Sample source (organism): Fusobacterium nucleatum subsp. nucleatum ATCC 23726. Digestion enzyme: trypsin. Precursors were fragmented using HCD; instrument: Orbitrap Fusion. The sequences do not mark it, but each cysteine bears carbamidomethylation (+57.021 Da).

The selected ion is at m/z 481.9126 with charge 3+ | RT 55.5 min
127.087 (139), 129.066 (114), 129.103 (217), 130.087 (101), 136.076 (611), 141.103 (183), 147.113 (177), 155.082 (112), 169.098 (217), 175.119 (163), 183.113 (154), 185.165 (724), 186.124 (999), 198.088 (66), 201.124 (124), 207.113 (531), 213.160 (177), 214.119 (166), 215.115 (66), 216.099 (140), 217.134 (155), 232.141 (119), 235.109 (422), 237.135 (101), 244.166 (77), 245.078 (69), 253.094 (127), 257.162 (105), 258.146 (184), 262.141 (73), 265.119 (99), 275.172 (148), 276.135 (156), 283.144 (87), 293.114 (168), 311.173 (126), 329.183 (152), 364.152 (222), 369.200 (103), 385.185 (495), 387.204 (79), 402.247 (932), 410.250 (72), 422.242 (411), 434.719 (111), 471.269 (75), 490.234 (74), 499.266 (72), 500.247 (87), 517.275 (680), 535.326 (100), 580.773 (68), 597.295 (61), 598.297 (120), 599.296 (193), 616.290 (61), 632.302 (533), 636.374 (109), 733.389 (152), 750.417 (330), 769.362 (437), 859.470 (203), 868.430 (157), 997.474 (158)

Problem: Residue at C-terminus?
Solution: R (arginine).

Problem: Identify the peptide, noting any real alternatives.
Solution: IVAYEVHDN(deam)GIGR
Confidence: confident

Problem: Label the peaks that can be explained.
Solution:
136.076	imm Y
175.119	y1
185.165	a2
207.113	int AY-CO
213.160	b2
215.115	y2-NH3
232.141	y2
235.109	int AY
237.135	int VH
253.094	int HD
265.119	int YE-CO
293.114	int YE
364.152	int AYE
385.185	y7++
402.247	y4
434.719	y8++
490.234	y9-H2O++
500.247	y5-NH3
517.275	y5
580.773	y10++
616.290	y11++
632.302	y6
769.362	y7
868.430	y8
997.474	y9

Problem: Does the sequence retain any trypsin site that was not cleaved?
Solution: Count: 0.

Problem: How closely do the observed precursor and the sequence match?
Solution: Since the calculated m/z is 481.9124, the error works out to +0.4 ppm.

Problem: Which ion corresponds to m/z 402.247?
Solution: m/z 402.247: y4, the last 4 residues (GIGR), charge 1+.

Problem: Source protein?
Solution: Alkyl hydroperoxide reductase C (ahpC, D5RDF0), residues 133 to 145.